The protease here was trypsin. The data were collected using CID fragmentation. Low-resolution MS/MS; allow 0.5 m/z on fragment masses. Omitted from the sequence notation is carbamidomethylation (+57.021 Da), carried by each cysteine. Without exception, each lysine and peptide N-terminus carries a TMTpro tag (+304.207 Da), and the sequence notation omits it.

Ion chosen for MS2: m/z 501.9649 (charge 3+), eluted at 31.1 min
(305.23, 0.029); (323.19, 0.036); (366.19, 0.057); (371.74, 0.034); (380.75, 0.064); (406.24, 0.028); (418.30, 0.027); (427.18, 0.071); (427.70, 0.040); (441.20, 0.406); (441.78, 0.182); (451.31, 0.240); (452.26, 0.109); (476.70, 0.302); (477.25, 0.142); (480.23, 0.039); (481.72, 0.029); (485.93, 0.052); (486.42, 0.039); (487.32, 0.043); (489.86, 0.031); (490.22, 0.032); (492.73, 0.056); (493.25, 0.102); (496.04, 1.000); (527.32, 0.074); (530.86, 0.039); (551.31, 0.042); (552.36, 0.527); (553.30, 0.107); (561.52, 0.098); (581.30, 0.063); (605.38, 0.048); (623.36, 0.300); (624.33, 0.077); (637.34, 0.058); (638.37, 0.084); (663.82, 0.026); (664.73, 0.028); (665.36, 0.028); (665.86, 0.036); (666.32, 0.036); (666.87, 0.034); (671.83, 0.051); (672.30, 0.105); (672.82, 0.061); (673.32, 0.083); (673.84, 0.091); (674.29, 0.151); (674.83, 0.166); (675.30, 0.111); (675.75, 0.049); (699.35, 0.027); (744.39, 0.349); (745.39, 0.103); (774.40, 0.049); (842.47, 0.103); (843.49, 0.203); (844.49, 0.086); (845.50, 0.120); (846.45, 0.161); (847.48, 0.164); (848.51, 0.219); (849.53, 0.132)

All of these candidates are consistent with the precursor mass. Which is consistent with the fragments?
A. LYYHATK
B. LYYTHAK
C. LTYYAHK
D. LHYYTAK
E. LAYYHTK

A, LYYHATK. The b and y ions that match come to 10 for A, 7 for B, 5 for C, 5 for D and 6 for E.

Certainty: confident
Annotated peaks: 496.04 p-H2O(3+), 552.36 y2, 441.20 b4(2+), 744.39 b3, 476.70 b5(2+), 623.36 y3, 451.31 y1, 745.39 b3 isotope, 624.33 y3 isotope, 527.32 b6(2+), 380.75 y4(2+), 581.30 b2, 605.38 y3-H2O, 418.30 b1